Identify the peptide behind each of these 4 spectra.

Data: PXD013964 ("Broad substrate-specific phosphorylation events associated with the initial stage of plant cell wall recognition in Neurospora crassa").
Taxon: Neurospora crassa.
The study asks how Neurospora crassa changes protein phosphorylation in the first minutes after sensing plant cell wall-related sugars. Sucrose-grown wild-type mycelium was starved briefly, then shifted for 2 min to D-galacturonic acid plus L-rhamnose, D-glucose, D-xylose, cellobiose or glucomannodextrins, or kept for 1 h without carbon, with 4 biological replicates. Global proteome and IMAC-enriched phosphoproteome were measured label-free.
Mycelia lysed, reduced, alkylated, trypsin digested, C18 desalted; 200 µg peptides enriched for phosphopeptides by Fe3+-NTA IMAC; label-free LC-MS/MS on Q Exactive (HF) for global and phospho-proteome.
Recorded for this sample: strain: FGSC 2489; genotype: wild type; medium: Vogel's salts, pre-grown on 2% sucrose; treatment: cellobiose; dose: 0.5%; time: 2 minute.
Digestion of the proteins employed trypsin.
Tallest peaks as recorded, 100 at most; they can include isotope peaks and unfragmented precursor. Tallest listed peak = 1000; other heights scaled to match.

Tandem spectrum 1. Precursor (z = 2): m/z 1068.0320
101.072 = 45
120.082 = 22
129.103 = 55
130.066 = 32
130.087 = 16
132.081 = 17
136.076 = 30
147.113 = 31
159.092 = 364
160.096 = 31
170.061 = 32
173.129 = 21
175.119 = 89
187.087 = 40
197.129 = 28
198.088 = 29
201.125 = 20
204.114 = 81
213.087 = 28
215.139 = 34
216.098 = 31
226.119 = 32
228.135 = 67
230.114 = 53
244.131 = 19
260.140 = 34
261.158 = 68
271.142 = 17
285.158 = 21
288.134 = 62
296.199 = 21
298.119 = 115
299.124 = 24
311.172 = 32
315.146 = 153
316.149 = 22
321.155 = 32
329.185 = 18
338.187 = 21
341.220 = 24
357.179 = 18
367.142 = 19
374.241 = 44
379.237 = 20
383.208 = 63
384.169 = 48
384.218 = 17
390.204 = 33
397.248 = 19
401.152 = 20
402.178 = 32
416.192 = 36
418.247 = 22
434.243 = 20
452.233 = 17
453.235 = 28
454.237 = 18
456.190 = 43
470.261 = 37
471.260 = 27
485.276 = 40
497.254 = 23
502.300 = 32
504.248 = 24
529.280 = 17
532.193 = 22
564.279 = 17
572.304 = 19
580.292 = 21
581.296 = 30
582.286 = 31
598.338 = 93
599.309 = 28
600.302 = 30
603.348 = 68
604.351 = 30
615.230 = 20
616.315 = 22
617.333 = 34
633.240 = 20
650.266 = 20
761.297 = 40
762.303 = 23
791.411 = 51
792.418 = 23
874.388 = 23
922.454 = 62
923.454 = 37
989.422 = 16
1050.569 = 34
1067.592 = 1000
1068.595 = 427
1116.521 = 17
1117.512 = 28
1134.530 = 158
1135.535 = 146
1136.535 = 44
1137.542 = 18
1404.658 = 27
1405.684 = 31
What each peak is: 101.072: immonium Q; 129.103: y1-H2O; 130.087: y1-NH3; 147.113: y1; 159.092: immonium W; 160.096: immonium W isotope; 197.129: b2-H2O; 215.139: b2; 244.131: y2-NH3; 261.158: y2; 271.142: internal GNV; 285.158: internal IGN; 311.172: internal NVP; 329.185: internal QSI; 374.241: y3; 383.208: b3-H2O; 384.169: internal WQS-H2O; 401.152: internal PDMG; 402.178: internal WQS; 416.192: internal TWQ; 485.276: y4-NH3; 502.300: y4; 529.280: b4; 532.193: internal PDMGM; 603.348: y5; 604.351: y5 isotope; 616.315: b5; 633.240: internal PDMGMT; 791.411: y7; 792.418: y7 isotope; 922.454: y8; 923.454: y8 isotope; 1116.521: y10-H2O; 1117.512: y10-NH3; 1134.530: y10; 1135.535: y10 isotope; 1136.535: y10 2nd isotope; 1137.542: y10 3rd isotope; 1404.658: y13
Peptide candidates:
  LTWQSIGNVPDMGMTQLNK as its M+2 isotope - 99%
Chemical formula: C92H149N25O29S2 | Calculated mass: 2132.0394 Da | Explained intensity: 35% | Bonds covered: 12 of 18 | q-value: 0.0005 | Source protein: Clock-controlled gene-15 (ccg-15, Q1K6S6)

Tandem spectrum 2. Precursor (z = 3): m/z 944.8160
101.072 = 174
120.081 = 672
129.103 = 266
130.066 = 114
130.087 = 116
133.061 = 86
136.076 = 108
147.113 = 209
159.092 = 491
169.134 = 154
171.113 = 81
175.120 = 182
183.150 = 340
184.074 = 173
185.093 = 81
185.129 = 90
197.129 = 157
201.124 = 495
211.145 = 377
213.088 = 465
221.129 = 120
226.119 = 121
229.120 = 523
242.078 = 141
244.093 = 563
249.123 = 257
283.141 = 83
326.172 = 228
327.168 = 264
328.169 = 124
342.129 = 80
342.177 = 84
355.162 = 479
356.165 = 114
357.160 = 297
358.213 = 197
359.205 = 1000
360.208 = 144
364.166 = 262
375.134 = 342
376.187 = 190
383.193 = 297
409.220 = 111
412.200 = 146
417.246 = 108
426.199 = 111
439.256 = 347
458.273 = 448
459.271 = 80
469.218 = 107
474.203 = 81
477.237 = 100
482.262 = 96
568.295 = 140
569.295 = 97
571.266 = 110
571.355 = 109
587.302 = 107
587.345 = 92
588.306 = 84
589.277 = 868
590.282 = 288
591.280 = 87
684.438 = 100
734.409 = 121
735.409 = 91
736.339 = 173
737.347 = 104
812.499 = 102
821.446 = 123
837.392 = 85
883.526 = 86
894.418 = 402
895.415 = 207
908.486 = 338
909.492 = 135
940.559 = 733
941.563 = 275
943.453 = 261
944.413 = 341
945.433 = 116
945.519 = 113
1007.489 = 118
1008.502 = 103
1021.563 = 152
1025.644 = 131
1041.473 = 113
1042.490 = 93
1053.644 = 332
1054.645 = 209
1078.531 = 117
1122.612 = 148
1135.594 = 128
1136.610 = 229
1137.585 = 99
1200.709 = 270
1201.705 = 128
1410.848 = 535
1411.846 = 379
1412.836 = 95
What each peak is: 101.072: immonium Q; 120.081: immonium F; 129.103: y1-H2O; 130.087: y1-NH3; 147.113: y1; 159.092: immonium W; 283.141: internal PQG; 327.168: b3-H2O; 328.169: b3-H2O isotope; 357.160: internal PMQ; 364.166: y3; 439.256: internal PLID; 568.295: b10-H2O++; 587.302: b5; 588.306: b5 isotope; 589.277: y5; 590.282: y5 isotope; 591.280: y5 2nd isotope; 736.339: y6; 737.347: y6 isotope; 837.392: y7; 894.418: y8; 895.415: y8 isotope; 1007.489: y9; 1078.531: y10; 1135.594: b10-H2O
Peptide candidates:
  KTDLEPMQPLIDLWAALGTFPQGC(cam)K as its M+3 isotope - 85%
  KTDLEPMQ(deam)PLIDLWAALGTFPQGC(cam)K as its M+2 isotope - 5%
Either deamidation, or the instrument picked a heavier isotope.
Chemical formula: C128H201N31O37S2 | Calculated mass: 2828.4241 Da | Explained intensity: 29% | Bonds covered: 9 of 24 | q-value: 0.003 | Source protein: MOB-2A (mob-2a, V5IQ02)

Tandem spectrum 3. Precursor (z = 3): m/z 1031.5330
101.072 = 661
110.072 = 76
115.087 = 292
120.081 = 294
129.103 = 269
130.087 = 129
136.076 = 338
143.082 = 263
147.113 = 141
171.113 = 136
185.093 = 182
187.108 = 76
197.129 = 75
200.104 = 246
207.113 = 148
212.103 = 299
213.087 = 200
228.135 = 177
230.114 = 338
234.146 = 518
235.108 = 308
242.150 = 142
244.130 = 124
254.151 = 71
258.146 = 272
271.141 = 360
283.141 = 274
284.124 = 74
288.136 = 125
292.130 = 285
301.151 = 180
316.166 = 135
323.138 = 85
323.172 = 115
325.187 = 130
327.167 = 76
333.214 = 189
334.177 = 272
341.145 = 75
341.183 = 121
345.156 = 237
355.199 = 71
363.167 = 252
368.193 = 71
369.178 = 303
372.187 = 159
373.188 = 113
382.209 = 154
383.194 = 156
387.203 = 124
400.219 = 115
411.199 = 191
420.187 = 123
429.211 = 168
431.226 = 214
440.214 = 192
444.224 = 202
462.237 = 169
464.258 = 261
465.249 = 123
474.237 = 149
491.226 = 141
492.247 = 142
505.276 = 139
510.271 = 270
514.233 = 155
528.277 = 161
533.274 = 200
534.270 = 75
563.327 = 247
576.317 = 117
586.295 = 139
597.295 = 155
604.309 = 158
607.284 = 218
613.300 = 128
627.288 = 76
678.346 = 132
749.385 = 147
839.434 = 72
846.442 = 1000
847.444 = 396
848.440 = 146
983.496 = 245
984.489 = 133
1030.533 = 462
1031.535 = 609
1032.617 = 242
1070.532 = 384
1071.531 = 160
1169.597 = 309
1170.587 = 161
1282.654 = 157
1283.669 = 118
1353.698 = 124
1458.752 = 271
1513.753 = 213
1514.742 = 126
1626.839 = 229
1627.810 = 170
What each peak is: 101.072: immonium Q; 110.072: immonium H; 115.087: a2; 120.081: immonium F; 129.103: y1-H2O; 130.087: y1-NH3; 136.076: immonium Y; 143.082: b2; 147.113: y1; 200.104: internal AAG; 228.135: internal VAG; 234.146: y2; 242.150: internal AGI; 244.130: internal GVS; 258.146: internal TGV; 271.141: b3; 283.141: internal AQT-H2O; 284.124: internal PAD; 292.130: internal AGY; 301.151: internal AQT; 316.166: internal VSF-H2O; 333.214: y3; 334.177: internal VSF; 363.167: internal AGYA; 372.187: b4; 383.194: internal PADV; 411.199: b5-H2O; 429.211: b5; 464.258: y4; 492.247: y9++; 510.271: b6-H2O; 514.233: internal PADVM; 528.277: b6; 563.327: y5; 597.295: b7-H2O; 613.300: internal PADVMV; 678.346: y6; 749.385: y7; 846.442: y8; 847.444: y8 isotope; 848.440: y8 2nd isotope; 983.496: y9; 1070.532: y10; 1071.531: y10 isotope; 1169.597: y11; 1353.698: y13; 1513.753: y14; 1626.839: y15
Peptide candidates:
  AAQTGVSFVAGYAAGILC(cam)AIVSHPADVMVSK as its M+2 isotope - 99%
Chemical formula: C137H220N36O41S2 | Calculated mass: 3089.5678 Da | Explained intensity: 57% | Bonds covered: 19 of 30 | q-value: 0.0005 | Source protein: Mitochondrial phosphate carrier protein 2 (NCU07465, V5IPW8)

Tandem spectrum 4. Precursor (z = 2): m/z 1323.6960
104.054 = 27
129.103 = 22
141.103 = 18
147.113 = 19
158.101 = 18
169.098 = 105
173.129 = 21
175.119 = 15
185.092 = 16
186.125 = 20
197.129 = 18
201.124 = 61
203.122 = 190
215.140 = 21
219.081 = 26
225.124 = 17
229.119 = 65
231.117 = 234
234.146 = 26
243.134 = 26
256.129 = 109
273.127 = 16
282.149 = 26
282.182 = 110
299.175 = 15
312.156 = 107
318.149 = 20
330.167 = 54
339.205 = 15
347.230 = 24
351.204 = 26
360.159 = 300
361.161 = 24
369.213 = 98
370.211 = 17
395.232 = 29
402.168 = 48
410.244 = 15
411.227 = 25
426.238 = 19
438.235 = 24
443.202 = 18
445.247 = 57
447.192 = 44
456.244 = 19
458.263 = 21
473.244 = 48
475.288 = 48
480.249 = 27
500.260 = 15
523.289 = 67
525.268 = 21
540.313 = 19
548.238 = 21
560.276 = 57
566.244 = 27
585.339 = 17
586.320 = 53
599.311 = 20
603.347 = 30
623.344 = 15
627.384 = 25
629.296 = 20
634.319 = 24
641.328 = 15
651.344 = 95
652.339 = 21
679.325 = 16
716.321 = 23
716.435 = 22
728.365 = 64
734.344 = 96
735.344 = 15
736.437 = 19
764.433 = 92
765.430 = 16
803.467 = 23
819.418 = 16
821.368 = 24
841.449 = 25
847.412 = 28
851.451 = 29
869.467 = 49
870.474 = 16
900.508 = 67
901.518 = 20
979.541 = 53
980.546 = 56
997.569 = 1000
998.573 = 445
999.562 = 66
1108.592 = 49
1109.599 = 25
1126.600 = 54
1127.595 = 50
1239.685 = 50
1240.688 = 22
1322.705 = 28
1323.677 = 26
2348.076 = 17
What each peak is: 104.054: immonium M; 129.103: y1-H2O; 141.103: internal PA-CO; 147.113: y1; 169.098: internal PA; 173.129: internal IS-CO; 185.092: internal SP; 201.124: internal IS; 203.122: a2; 215.140: internal EI-CO; 225.124: internal EI-H2O; 229.119: internal VE; 231.117: b2; 234.146: y2; 243.134: internal EI; 256.129: internal SPA; 282.182: internal PAL; 312.156: internal EIS-H2O; 330.167: internal EIS; 347.230: y3; 360.159: b3; 361.161: b3 isotope; 369.213: internal ISPA; 370.211: internal LQQ; 395.232: internal PPSL; 426.238: internal PSLQ; 445.247: a4; 456.244: internal PALSS; 458.263: y4-NH3; 473.244: b4; 475.288: y4; 523.289: internal PPSLQ; 560.276: b5; 585.339: y5-H2O; 586.320: y5-NH3; 603.347: y5; 651.344: internal PPSLQQ; 716.435: y6; 728.365: b7; 803.467: y7; 841.449: b8; 900.508: y8; 901.518: y8 isotope; 980.546: y9-NH3; 997.569: y9; 998.573: y9 isotope; 1108.592: y10-H2O; 1109.599: y10-H2O isotope; 1239.685: y11; 1240.688: y11 isotope
Peptide candidates:
  MVEISPALSSYDIIEPPSLQQLSK as its M+1 isotope - 99%
Chemical formula: C118H193N27O39S | Calculated mass: 2644.3670 Da | Explained intensity: 75% | Bonds covered: 16 of 23 | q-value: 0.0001 | Source protein: NADH-ubiquinone oxidoreductase 78 kDa subunit, mitochondrial (nuo78, P24918)